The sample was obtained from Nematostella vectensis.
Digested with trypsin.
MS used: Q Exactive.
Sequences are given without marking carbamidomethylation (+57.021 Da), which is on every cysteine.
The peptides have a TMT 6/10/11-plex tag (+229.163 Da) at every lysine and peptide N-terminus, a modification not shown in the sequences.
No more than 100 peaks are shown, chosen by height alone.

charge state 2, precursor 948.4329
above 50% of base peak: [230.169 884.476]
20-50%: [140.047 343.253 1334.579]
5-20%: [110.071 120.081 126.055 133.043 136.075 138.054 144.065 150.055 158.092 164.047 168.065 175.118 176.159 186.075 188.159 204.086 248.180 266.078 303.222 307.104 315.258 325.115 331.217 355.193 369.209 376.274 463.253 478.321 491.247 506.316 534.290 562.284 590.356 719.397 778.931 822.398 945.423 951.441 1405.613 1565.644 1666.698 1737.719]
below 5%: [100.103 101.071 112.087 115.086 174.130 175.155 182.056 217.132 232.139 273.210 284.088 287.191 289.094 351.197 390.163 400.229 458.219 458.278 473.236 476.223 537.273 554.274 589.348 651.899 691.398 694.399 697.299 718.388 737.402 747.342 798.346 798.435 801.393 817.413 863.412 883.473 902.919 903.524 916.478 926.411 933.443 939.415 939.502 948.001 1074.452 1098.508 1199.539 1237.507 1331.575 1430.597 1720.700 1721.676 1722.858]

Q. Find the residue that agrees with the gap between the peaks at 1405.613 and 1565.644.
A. It works out to 160.031, which fits cysteine (C) with carbamidomethylation (residue mass 160.031).

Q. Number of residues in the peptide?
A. Residue count: 14.

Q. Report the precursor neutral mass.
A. Applying (m/z − 1.00728) × 2 yields 1894.851 Da.

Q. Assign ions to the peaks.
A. 175.12 is y(1); 232.14 is y(2); 537.27 is y(5); 697.30 is y(6); 798.35 is y(7); 945.42 is y(8); 1074.45 is y(9); 1334.58 is y(11); 1405.61 is y(12); 1565.64 is y(13); 331.22 is b(1); 491.25 is b(2); 562.28 is b(3); 822.40 is b(5); 951.44 is b(6); 1098.51 is b(7); 158.09 is y(1)-NH3; 473.24 is b(2)-H2O; 303.22 is a(1); 463.25 is a(2); 534.29 is a(3); 939.42 is precursor-H2O++; 390.16 is int(PYE); 112.09 is R-NH3 immonium; 120.08 is F immonium; 133.04 is C(cam) immonium; 136.08 is Y immonium; 230.17 is whole tag

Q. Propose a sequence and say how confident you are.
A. TCAPYEFTCAFSGR (confidence 0.99)